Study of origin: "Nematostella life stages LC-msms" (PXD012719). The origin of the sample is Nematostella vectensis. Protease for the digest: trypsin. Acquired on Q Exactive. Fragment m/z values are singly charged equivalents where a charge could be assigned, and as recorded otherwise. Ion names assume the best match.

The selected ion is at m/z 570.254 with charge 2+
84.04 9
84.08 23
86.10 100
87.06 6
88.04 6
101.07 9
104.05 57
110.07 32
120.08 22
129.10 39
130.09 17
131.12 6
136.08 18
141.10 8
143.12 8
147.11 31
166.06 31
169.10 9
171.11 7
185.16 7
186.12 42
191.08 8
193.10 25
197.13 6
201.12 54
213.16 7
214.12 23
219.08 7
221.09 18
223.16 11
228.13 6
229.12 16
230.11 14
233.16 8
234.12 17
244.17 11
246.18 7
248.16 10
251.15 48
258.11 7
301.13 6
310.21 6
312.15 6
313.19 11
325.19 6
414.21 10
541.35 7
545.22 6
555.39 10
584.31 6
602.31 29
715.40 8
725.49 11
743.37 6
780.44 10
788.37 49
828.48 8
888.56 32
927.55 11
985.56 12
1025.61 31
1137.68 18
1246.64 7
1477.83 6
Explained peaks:
147.11,y1 +K
244.17,y2 +P
788.37,y6
221.09,b2 +GY
129.10,y1-H2O
130.09,y1-NH3
193.10,a2
545.22,internal-PTC(+57.02)W
84.08,Imm-K-NH3
104.05,Imm-M
136.08,Imm-Y
Candidates:
#1 GYMPTC(+57.02)WPK	99%
Molecular formula: C52H74N12O13S2 | Theoretical neutral mass: 1138.4940 Da | Explained intensity: 27% | Cleavages seen: 4 of 8 | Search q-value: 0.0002 | Precursor neutral mass: 1138.493 Da | Stretches of unproven order: G1-Y2, P4-W7